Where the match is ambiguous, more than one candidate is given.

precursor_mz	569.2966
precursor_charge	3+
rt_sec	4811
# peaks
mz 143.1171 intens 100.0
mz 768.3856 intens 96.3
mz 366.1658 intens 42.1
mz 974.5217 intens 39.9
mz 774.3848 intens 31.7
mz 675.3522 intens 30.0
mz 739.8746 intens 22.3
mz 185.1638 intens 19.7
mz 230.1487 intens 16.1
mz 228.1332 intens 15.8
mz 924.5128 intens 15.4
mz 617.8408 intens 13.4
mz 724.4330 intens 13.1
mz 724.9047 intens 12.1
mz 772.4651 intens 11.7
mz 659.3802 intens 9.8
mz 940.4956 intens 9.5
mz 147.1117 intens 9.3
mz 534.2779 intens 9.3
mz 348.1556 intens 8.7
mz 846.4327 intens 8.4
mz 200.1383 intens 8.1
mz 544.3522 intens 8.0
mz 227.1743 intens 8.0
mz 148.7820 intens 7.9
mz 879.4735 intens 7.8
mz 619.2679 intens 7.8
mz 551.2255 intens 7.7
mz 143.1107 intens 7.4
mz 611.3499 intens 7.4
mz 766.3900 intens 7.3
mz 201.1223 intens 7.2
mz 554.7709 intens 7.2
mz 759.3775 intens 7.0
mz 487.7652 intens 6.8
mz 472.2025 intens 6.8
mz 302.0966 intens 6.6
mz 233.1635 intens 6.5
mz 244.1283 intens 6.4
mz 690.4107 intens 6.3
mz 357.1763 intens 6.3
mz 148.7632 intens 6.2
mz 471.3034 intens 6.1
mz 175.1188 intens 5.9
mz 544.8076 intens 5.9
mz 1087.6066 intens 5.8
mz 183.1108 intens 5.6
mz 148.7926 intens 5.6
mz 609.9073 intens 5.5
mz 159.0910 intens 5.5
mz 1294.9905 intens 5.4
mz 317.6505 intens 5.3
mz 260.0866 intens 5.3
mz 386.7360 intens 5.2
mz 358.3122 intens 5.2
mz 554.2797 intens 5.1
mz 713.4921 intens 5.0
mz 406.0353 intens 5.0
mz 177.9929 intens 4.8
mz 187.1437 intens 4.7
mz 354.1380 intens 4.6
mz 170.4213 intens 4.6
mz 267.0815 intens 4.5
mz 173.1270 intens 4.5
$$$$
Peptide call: (+57.02)-IGEDFISDLDQLRK
Certainty: fairly high, 85%
Other contenders: nothing close
Modifications: carbamidomethylation on the N-terminus
Theoretical neutral mass: 1704.8683 Da
Matched intensity: 54%
Backbone bonds with an ion: 10 of 13
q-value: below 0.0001
Source protein: Glycogen phosphorylase, muscle form (PYGM, P11217)
Location: 508-521
Taxon: Homo sapiens
Measured neutral mass: 1704.868 Da
Explained peaks: 147.1117 -> y1+, 544.3522 -> y4+, 659.3802 -> y5+, 772.4651 -> y6+, 386.7360 -> y6++, 974.5217 -> y8+, 487.7652 -> y8++, 1087.6066 -> y9+, 617.8408 -> y10++, 675.3522 -> y11++, 739.8746 -> y12++, 768.3856 -> y13++, 228.1332 -> b2+, 357.1763 -> b3+, 472.2025 -> b4+, 619.2679 -> b5+, 759.3775 -> y13-H2O++, 143.1171 -> a1+, 200.1383 -> a2+, 173.1270 -> IS-CO internal, 183.1108 -> IS-H2O internal, 201.1223 -> IS internal, 302.0966 -> GED internal

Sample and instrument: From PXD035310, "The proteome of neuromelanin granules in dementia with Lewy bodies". This one is from Homo sapiens. Enzymatic digestion was performed using trypsin. Instrument = Orbitrap Fusion Lumos; fragmentation = HCD.